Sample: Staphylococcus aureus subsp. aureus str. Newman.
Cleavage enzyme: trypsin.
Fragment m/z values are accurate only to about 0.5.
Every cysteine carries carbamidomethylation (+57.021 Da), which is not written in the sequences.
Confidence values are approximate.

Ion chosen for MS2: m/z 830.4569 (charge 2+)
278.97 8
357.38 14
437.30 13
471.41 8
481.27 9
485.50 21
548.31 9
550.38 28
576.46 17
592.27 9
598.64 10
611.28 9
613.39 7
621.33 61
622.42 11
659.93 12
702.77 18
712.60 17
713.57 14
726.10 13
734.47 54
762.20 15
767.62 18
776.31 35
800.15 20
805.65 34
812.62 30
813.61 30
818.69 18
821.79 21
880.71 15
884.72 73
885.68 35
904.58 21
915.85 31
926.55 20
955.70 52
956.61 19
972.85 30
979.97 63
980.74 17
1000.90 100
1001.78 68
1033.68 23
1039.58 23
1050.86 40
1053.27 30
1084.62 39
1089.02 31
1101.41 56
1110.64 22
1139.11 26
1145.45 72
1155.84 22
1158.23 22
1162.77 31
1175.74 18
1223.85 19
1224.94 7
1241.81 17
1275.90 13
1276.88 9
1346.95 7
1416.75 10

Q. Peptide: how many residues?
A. It has 16 residues.

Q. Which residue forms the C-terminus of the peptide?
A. R (arginine).

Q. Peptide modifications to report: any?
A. Nope.

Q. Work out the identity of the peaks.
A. 437.30 = y(3), 481.27 = b(6)-NH3, 550.38 = y(4), 621.33 = y(5), 622.42 = y(5) isotope, 734.47 = y(6), 805.65 = y(7), 821.79 = prec-H2O^2, 904.58 = y(8), 926.55 = b(10), 1033.68 = y(9), 1039.58 = b(11), 1110.64 = b(12), 1162.77 = y(10), 1223.85 = b(13), 1224.94 = b(13) isotope, 1275.90 = y(11), 1276.88 = y(11) isotope, 1346.95 = y(12)

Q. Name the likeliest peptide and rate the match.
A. AGNAALEEVALALYVR
Certainty: confident

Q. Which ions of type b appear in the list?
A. b10, b11, b12 and b13.

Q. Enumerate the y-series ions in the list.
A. y3, y4, y5, y6, y7, y8, y9, y10, y11 and y12.

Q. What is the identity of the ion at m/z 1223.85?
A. m/z 1223.85 is assigned as b(13), that is, the first 13 residues (AGNAALEEVALAL), charge 1+.

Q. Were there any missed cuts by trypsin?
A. Zero missed sites.